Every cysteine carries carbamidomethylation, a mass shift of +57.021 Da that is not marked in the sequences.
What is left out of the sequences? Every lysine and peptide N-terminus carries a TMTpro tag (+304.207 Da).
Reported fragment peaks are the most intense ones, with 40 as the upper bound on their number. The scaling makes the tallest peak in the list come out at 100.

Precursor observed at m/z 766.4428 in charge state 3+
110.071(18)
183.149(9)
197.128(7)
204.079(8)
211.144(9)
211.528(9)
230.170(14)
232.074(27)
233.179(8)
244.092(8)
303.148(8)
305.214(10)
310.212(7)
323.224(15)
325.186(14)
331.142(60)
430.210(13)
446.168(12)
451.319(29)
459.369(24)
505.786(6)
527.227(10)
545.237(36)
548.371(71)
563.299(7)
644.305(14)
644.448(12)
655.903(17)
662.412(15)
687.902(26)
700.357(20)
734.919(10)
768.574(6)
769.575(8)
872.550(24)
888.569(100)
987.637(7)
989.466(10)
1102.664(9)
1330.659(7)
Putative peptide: EEHPTLLTEAPLNPK
Confidence: medium
Not ruled out: nothing close
Labelled peaks: [(451.319, "y1 +K"), (548.371, "y2 +P"), (662.412, "y3 +N"), (872.550, "y5 +PL"), (563.299, "b2 +EE"), (700.357, "b3 +H"), (325.186, "int PLN"), (110.071, "immonium H"), (305.214, "cleaved tag")]

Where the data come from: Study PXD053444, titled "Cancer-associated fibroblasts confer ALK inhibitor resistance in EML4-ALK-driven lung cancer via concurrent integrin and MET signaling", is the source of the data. Sample organism: Homo sapiens. Experimental condition: run type: fraction series; extract: whole proteome (no phospho-enrichment); tmt channels: vehicle (DMSO) or ALK inhibitor (AL1), monoculture or coculture with fibroblasts, 4 replicates each; fraction: 11. Proteins were cut into peptides with trypsin. Instrument used: Q Exactive. Fragmentation used: HCD.